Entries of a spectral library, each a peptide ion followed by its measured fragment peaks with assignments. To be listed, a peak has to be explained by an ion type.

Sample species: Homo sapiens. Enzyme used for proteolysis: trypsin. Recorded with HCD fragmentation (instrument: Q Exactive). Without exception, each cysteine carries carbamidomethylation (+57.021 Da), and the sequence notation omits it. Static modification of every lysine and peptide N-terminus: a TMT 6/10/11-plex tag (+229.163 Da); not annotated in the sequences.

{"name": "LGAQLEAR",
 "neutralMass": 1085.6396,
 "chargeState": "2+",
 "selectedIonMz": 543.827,
 "Mz": [158.092, 175.119, 225.124, 229.130, 230.170, 243.134, 246.156, 257.124, 315.259, 343.254, 357.188, 370.210, 375.200, 400.276, 443.319, 471.312, 571.377, 599.371, 616.341, 684.461, 712.455, 744.399, 813.501, 841.498],
 "abundance": [20, 52, 3, 15, 74, 4, 100, 10, 21, 20, 2, 2, 3, 20, 8, 28, 15, 88, 3, 13, 32, 34, 17, 39],
 "ann": ["y1-NH3", "y1", "int LE-H2O", "y2-NH3", "whole tag", "int LE", "y2", "int GAQ", "a1", "b1", "y3-H2O", "int GAQL", "y3", "b2", "a3", "b3", "a4", "b4", "y5", "a5", "b5", "y7", "a6", "b6"]}
Estimated probability: 98%

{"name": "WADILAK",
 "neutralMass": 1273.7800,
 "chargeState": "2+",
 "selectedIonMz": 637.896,
 "Mz": [230.170, 359.249, 376.275, 388.256, 416.252, 447.313, 487.286, 560.397, 602.313, 673.480, 715.396, 788.507, 828.479, 859.549, 899.518],
 "abundance": [78, 3, 100, 9, 13, 20, 7, 12, 49, 15, 16, 15, 16, 11, 5],
 "ann": ["whole tag", "y1-NH3", "y1", "a1", "b1", "y2", "b2", "y3", "b3", "y4", "b4", "y5", "b5", "y6", "b6"]}
Estimated probability: 99%

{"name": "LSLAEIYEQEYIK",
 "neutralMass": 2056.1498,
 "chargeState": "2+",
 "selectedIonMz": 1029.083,
 "Mz": [136.076, 185.129, 201.088, 201.124, 230.171, 240.098, 258.109, 293.114, 314.171, 315.260, 343.255, 369.141, 376.276, 387.149, 401.205, 402.292, 403.162, 412.277, 421.172, 430.287, 489.361, 515.376, 525.360, 543.372, 550.214, 586.415, 614.410, 652.425, 715.456, 743.451, 781.467, 828.540, 856.536, 892.497, 909.528, 991.600, 1019.599, 1020.076, 1038.565, 1120.651, 1148.641, 1201.632, 1276.701, 1314.712, 1377.750, 1405.745, 1443.760, 1514.800, 1568.804, 1627.867, 1681.886, 1714.915],
 "abundance": [12, 1, 2, 2, 100, 2, 5, 7, 4, 22, 30, 2, 61, 2, 4, 5, 1, 7, 5, 44, 25, 12, 7, 28, 4, 6, 33, 27, 13, 75, 14, 4, 34, 5, 11, 3, 13, 2, 7, 2, 17, 21, 11, 9, 2, 14, 5, 6, 6, 2, 4, 8],
 "ann": ["Imm-Y", "int LA", "int AE", "int SL", "whole tag", "int EQ-H2O", "int EQ", "int YE", "int LAE", "a1", "b1", "int EQE-H2O", "y1", "int EQE", "int SLAE", "a2", "int YEQ-H2O", "b2-H2O", "int YEQ", "b2", "y2", "a3", "b3-H2O", "b3", "int YEQE", "a4", "b4", "y3", "a5", "b5", "y4", "a6", "b6", "y5-NH3", "y5", "a7", "b7", "p-H2O^2", "y6", "a8", "b8", "y7", "b9", "y8", "a10", "b10", "y9", "y10", "b11", "y11", "b12", "y12"]}
Estimated probability: 99%

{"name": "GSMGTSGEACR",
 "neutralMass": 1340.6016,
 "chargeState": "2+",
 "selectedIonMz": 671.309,
 "Mz": [133.043, 158.092, 175.119, 187.071, 230.170, 232.075, 259.196, 274.103, 287.192, 318.123, 335.148, 346.229, 374.223, 389.160, 406.187, 477.269, 505.266, 562.285, 635.339, 662.305, 663.332, 679.282, 750.369, 779.391, 807.384, 837.350, 908.435, 936.428, 1007.466],
 "abundance": [18, 18, 100, 9, 85, 8, 14, 8, 18, 55, 15, 16, 13, 9, 70, 13, 15, 17, 14, 15, 28, 17, 34, 12, 69, 36, 44, 97, 18],
 "ann": ["Imm-C(cam)", "y1-NH3", "y1", "int GE", "whole tag", "int AC", "a1", "int SGE", "b1", "y2-NH3", "y2", "a2", "b2", "y3-NH3", "y3", "a3", "b3", "b4", "a5", "p-H2O^2", "b5", "y6", "b6", "a7", "b7", "y8", "a8", "b8", "b9"]}
Estimated probability: 99%